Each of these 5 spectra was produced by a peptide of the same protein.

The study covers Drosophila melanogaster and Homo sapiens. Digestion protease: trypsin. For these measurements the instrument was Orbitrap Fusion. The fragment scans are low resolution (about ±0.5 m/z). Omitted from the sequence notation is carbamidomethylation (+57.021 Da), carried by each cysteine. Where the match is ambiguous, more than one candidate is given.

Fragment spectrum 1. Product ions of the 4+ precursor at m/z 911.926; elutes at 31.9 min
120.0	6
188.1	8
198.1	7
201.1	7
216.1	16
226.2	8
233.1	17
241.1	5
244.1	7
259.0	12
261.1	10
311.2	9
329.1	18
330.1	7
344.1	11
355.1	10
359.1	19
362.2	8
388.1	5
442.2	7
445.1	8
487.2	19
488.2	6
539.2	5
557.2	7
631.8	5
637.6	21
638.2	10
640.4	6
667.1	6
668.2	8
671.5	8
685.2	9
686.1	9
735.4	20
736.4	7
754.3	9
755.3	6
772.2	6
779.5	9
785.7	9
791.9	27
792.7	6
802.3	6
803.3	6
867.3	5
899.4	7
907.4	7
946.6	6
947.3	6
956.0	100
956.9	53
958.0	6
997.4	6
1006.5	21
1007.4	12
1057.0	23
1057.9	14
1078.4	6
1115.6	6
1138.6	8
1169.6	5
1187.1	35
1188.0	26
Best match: NTLLDGASIEEEPYTTPQESEDFFESLDKPSR
Estimated confidence: 99%
Competing matches: none
Peak annotations:
m/z 120.0: Imm-F
m/z 188.1: a2
m/z 198.1: b2-H2O
m/z 216.1: b2
m/z 311.2: b3-H2O
m/z 329.1: b3
m/z 359.1: y3
m/z 442.2: b4
m/z 487.2: y4
m/z 488.2: y4 M+1
m/z 539.2: b5-H2O
m/z 557.2: b5
m/z 637.6: y16(3+)
m/z 668.2: b7-NH3
m/z 685.2: b7
m/z 735.4: y12(2+)
m/z 754.3: b8-H2O
m/z 772.2: b8
m/z 791.9: y20(3+)
m/z 802.3: y7
m/z 956.0: y16(2+)
m/z 1006.5: y17(2+)
m/z 1057.0: y18(2+)
m/z 1078.4: y9
m/z 1138.6: y19(2+)
m/z 1187.1: y20(2+)

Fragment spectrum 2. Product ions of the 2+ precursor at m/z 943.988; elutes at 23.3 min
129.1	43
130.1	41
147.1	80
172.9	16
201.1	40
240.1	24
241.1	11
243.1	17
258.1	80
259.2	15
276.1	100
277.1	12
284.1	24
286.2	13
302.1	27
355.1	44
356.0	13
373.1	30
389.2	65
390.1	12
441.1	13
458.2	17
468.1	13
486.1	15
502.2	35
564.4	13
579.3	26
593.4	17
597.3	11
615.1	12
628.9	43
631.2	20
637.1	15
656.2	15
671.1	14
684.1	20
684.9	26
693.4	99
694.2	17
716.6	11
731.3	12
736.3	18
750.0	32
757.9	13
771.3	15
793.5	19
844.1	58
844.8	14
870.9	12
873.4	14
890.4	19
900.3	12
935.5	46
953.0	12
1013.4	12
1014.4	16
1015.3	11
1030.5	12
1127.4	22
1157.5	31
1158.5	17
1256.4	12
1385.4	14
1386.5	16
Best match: AETALEDQRLEEIIEK
Estimated confidence: 99%
Competing matches: none
Peak annotations:
m/z 129.1: y1-H2O
m/z 147.1: y1
m/z 172.9: a2
m/z 201.1: b2
m/z 276.1: y2
m/z 284.1: b3-H2O
m/z 302.1: b3
m/z 355.1: b4-H2O
m/z 356.0: b4-H2O M+1
m/z 373.1: b4
m/z 389.2: y3
m/z 390.1: y3 M+1
m/z 458.2: a5
m/z 468.1: b5-H2O
m/z 486.1: b5
m/z 502.2: y4
m/z 564.4: b10(2+)
m/z 579.3: y9(2+)
m/z 615.1: b6
m/z 628.9: b11(2+)
m/z 631.2: y5
m/z 693.4: b12(2+)
m/z 750.0: b13(2+)
m/z 757.9: y12(2+)
m/z 793.5: y13(2+)
m/z 844.1: y14(2+)
m/z 870.9: b15(2+)
m/z 873.4: y7
m/z 1014.4: b9
m/z 1015.3: b9 M+1
m/z 1127.4: b10
m/z 1157.5: y9
m/z 1158.5: y9 M+1
m/z 1256.4: b11
m/z 1385.4: b12

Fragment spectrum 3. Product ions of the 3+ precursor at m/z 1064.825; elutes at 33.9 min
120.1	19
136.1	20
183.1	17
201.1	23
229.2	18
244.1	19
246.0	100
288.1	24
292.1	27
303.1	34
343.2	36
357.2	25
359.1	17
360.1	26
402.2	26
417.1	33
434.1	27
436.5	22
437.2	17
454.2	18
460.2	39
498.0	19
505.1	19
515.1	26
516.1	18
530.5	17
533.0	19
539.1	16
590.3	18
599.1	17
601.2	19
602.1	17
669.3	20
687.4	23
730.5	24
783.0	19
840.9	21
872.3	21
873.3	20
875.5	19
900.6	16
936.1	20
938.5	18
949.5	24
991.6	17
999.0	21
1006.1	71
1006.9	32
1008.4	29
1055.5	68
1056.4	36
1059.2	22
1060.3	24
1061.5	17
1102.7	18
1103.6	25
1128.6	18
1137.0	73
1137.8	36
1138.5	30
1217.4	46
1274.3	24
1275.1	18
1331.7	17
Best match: MNMGVLNCYVNFAAFSTGDLDSVPERER
Estimated confidence: 99%
Competing matches: none
Peak annotations:
m/z 120.1: Imm-F
m/z 136.1: Imm-Y
m/z 246.0: b2
m/z 359.1: b3-H2O
m/z 360.1: b3-NH3
m/z 417.1: b4-NH3
m/z 434.1: b4
m/z 460.2: y3
m/z 515.1: b5-H2O
m/z 533.0: b5
m/z 669.3: y5-NH3
m/z 687.4: y12(2+)
m/z 872.3: y7
m/z 875.5: y16(2+)
m/z 1006.1: y18(2+)
m/z 1055.5: y19(2+)
m/z 1103.6: b20(2+)
m/z 1137.0: y20(2+)
m/z 1217.4: y21(2+)
m/z 1274.3: y22(2+)

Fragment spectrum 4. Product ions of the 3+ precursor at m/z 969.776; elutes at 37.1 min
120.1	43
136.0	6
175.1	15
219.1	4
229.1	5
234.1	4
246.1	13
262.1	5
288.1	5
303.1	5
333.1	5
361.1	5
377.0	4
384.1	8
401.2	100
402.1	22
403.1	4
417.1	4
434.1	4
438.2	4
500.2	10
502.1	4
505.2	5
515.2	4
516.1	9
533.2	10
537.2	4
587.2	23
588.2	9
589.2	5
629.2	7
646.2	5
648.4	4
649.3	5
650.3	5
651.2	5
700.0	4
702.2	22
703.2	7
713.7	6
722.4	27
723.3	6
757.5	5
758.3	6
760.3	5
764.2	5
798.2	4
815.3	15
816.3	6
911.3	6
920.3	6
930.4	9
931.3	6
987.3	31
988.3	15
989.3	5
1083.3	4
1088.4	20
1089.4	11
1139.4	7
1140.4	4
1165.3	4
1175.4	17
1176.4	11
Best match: MNMGVLNCYVNFAAFSTGDLDSVPER
Estimated confidence: 99%
Competing matches: none
Peak annotations:
m/z 120.1: Imm-F
m/z 136.0: Imm-Y
m/z 175.1: y1
m/z 229.1: b2-NH3
m/z 246.1: b2
m/z 377.0: b3
m/z 384.1: y3-NH3
m/z 401.2: y3
m/z 402.1: y3 M+1
m/z 417.1: b4-NH3
m/z 434.1: b4
m/z 500.2: y4
m/z 505.2: a5
m/z 515.2: b5-H2O
m/z 516.1: b5-NH3
m/z 533.2: b5
m/z 587.2: y5
m/z 588.2: y5 M+1
m/z 629.2: b6-NH3
m/z 646.2: b6
m/z 702.2: y6
m/z 703.2: y6 M+1
m/z 722.4: b12(2+)
m/z 760.3: b7
m/z 815.3: y7
m/z 816.3: y7 M+1
m/z 920.3: b8
m/z 930.4: y8
m/z 931.3: y8 M+1
m/z 987.3: y9
m/z 988.3: y9 M+1
m/z 1083.3: b9
m/z 1088.4: y10
m/z 1089.4: y10 M+1
m/z 1175.4: y11
m/z 1176.4: y11 M+1

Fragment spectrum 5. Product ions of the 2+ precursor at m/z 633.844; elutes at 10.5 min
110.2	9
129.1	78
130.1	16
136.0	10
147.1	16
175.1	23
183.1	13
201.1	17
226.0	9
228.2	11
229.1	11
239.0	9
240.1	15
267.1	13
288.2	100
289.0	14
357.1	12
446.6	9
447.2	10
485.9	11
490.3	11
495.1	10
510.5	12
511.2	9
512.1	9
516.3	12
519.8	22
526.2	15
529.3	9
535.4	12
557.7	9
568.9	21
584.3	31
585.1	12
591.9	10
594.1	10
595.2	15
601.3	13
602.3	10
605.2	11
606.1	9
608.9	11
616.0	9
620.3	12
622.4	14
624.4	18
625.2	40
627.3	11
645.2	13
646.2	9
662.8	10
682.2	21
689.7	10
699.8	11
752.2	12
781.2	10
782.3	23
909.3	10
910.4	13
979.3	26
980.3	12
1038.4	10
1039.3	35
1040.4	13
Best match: VKEQHELDLR
Estimated confidence: 99%
Competing matches: none
Peak annotations:
m/z 175.1: y1
m/z 228.2: b2
m/z 288.2: y2
m/z 357.1: b3
m/z 516.3: y4
m/z 584.3: y9(2+)
m/z 605.2: b5-NH3
m/z 622.4: b5
m/z 645.2: y5
m/z 782.3: y6
m/z 910.4: y7
m/z 979.3: b8
m/z 980.3: b8 M+1
m/z 1039.3: y8
m/z 1040.4: y8 M+1

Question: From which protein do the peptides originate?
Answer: FI01414p (Mtr3, Q9VW53, Drosophila melanogaster).

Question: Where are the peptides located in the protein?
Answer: NTLLDGASIEEEPYTTPQESEDFFESLDKPSR (9-40), MNMGVLNCYVNFAAFSTGDLDSVPER (91-116), MNMGVLNCYVNFAAFSTGDLDSVPERER (91-118), VKEQHELDLR (276-285), AETALEDQRLEEIIEK (288-303).

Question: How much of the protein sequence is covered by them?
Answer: 26% of the protein: 86 of 326 residues.